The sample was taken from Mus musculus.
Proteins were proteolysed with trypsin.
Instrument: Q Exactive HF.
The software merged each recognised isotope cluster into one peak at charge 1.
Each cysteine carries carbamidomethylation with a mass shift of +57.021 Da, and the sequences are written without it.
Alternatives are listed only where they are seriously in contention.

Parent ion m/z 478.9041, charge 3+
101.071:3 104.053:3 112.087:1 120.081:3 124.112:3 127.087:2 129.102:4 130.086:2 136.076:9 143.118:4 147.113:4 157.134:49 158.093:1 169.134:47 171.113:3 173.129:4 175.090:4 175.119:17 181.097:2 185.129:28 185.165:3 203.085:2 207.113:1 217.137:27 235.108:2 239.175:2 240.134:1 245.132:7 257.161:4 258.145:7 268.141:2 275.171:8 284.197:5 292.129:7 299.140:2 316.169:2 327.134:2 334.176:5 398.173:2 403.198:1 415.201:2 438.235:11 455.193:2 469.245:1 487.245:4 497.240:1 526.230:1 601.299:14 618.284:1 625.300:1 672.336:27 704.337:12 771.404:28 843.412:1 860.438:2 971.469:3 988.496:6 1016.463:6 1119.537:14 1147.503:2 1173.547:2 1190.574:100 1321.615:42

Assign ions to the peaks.
175.119 = y1; 704.337 = y6; 860.438 = y7; 988.496 = y8; 1119.537 = y9; 1190.574 = y10; 1321.615 = y11; 245.132 = b2; 316.169 = b3; 158.093 = y1-NH3; 843.412 = y7-NH3; 971.469 = y8-NH3; 1173.547 = y10-NH3; 217.137 = a2; 175.090 = internal MA-CO; 203.085 = internal MA; 415.201 = internal PGPY; 487.245 = internal AMQR; 101.071 = Imm-Q; 104.053 = Imm-M; 112.087 = Imm-R-NH3; 136.076 = Imm-Y

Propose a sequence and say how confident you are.
LMAMQRPGPYDR [very strong, 99%]

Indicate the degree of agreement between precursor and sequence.
The deviation from the calculated m/z of 478.9042 is -0.2 ppm.

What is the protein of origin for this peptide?
Heterogeneous nuclear ribonucleoprotein H (Hnrnph1, O35737), residues 201 to 212.

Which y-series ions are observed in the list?
y1, y6, y7, y8, y9, y10 and y11.

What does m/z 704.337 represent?
The signal at m/z 704.337 corresponds to y6, namely the last 6 residues (PGPYDR), charge 1+.